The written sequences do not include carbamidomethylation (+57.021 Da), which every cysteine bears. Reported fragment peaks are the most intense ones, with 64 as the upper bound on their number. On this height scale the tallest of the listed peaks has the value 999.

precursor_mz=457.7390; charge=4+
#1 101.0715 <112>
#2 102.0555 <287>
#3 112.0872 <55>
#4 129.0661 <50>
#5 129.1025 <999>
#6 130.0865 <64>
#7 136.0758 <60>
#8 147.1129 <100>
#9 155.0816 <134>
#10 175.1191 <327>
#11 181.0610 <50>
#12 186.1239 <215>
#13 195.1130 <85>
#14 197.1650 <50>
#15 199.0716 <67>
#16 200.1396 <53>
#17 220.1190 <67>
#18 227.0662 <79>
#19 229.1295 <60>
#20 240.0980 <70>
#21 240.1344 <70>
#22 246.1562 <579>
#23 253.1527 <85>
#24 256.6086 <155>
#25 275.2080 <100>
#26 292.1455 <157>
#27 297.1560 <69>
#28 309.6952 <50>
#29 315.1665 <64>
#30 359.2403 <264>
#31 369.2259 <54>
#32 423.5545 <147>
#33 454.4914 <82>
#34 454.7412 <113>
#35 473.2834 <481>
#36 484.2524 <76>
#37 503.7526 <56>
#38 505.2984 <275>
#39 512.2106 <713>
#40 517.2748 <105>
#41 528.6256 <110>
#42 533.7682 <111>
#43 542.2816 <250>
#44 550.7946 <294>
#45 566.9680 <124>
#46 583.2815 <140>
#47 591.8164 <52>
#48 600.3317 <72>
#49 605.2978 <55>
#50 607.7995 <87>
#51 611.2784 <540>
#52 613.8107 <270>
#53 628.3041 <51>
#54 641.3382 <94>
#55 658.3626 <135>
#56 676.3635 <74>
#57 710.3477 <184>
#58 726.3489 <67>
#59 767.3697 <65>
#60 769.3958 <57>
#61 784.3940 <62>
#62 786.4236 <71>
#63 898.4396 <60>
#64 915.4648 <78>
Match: EDERVVGKEQGQNLAR (99%)
Mods: none
Precursor error: +1.9 ppm
Explained intensity: 59%
Observed mass: 1826.927 Da
Identified fragments:
m/z 512.2106: b4-H2O
m/z 246.1562: y2
m/z 611.2784: b5-H2O
m/z 473.2834: y4
m/z 175.1191: y1
m/z 550.7946: y10(2+)
m/z 102.0555: a1
m/z 359.2403: y3
m/z 542.2816: y10-NH3(2+)
m/z 186.1239: internal GK
m/z 710.3477: b6-H2O
m/z 256.6086: b4-H2O(2+)
m/z 658.3626: y6
m/z 566.9680: y15(3+)
m/z 101.0715: immonium Q
m/z 528.6256: y14(3+)
m/z 641.3382: y6-NH3
m/z 227.0662: b2-H2O
m/z 915.4648: y8
m/z 600.3317: y11(2+)
m/z 786.4236: y7
m/z 297.1560: internal GKE-H2O
m/z 726.3489: b13-H2O(2+)
m/z 767.3697: b7-H2O
m/z 315.1665: internal GKE
m/z 898.4396: y8-NH3
m/z 229.1295: y2-NH3
m/z 769.3958: y7-NH3
m/z 112.0872: immonium R-NH3
m/z 605.2978: b11-H2O(2+)
m/z 591.8164: y11-NH3(2+)

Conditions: Source species: Homo sapiens. The fragments were produced by HCD.